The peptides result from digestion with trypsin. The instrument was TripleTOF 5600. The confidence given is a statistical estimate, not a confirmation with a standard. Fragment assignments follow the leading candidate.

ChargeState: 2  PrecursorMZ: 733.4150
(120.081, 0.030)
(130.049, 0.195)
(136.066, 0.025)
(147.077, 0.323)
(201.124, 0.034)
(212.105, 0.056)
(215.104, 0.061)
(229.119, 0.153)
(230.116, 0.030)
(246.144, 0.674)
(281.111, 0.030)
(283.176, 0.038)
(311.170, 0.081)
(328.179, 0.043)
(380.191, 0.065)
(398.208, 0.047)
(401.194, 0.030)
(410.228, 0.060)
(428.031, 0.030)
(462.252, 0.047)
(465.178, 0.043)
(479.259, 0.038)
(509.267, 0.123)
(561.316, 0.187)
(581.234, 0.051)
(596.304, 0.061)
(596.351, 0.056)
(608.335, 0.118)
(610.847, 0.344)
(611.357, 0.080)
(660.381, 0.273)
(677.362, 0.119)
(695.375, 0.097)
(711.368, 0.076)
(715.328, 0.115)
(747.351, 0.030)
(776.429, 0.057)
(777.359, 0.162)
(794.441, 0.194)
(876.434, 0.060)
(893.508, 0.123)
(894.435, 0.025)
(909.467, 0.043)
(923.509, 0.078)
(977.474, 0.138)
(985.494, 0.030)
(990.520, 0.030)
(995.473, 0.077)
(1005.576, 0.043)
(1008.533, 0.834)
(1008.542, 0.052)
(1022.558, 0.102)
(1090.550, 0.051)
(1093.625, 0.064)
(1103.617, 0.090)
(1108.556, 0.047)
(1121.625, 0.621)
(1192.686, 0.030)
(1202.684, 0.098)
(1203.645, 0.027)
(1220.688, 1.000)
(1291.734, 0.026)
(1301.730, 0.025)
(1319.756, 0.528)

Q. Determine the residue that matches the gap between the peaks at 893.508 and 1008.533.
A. Taking the difference yields 115.025, in agreement with aspartate (D), residue mass 115.027.

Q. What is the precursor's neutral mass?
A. Take the m/z, subtract 1.00728, multiply what remains by 2, and you get 1464.815 Da.

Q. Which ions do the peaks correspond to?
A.
b12	1220.688
b10	1008.533
y2	246.144
b11	1121.625
b13	1319.756
y1	147.077
y1-NH3	130.049
b8	794.441
y2-NH3	229.119
b5	509.267
b9	893.508
b7-H2O	677.362
b6	608.335
b12-H2O	1202.684
b7	695.375
b11-H2O	1103.617
int. PNV	311.170
a11	1093.625
int. PTPNVS	596.304
int. VD	215.104
b8-H2O	776.429
b10-H2O	990.520
a12	1192.686
b12-NH3	1203.645
b13-H2O	1301.730

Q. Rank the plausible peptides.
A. VPTPNVSVVDLVVQ (good); or PVTPNVSVVDLVVQ (speculative)
The peaks leave doubt about the order of one residue pair.

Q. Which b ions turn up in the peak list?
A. b5, b6, b7, b8, b9, b10, b11, b12 and b13.

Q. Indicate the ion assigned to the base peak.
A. It is b12 at m/z 1220.688: the first 12 residues (VPTPNVSVVDLV), charge 1+.

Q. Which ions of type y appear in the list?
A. y1 and y2.